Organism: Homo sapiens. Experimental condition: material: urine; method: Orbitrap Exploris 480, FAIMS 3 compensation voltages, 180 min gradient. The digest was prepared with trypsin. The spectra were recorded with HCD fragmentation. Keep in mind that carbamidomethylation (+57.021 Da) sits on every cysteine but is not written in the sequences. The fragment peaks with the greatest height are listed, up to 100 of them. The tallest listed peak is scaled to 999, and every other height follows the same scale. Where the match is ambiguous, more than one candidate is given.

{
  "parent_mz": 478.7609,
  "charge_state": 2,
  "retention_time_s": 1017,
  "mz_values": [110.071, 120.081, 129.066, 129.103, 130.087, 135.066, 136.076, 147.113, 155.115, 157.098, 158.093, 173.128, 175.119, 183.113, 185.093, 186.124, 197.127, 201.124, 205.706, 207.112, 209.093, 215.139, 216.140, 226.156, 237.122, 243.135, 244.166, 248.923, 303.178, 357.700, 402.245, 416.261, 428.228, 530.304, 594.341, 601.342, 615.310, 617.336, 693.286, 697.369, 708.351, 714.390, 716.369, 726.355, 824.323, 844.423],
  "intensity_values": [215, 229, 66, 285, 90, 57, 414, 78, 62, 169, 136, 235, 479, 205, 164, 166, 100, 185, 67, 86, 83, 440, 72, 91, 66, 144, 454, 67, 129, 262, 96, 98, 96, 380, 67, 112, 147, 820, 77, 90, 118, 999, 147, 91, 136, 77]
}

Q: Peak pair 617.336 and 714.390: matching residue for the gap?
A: Difference 97.054, in line with proline (P) (residue mass 97.053).

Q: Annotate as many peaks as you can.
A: 175.12 -> y_1 +R | 303.18 -> y_2 +Q | 402.25 -> y_3 +V | 530.30 -> y_5 +GA | 617.34 -> y_6 +S | 714.39 -> y_7 +P | 357.70 -> y_7^2+ | 243.14 -> b_2 +IE | 158.09 -> y_1-NH3 | 697.37 -> y_7-NH3 | 215.14 -> a_2 | 129.07 -> int(GA) | 157.10 -> int(PS-CO) | 185.09 -> int(PS)

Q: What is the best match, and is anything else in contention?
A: IEPSGAVQR (confidence 99%)

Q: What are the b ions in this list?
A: b2.

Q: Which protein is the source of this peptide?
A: Matrix-remodeling-associated protein 5 (MXRA5, Q9NR99), residues 479 to 487.

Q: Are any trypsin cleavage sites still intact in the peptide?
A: No missed cleavages.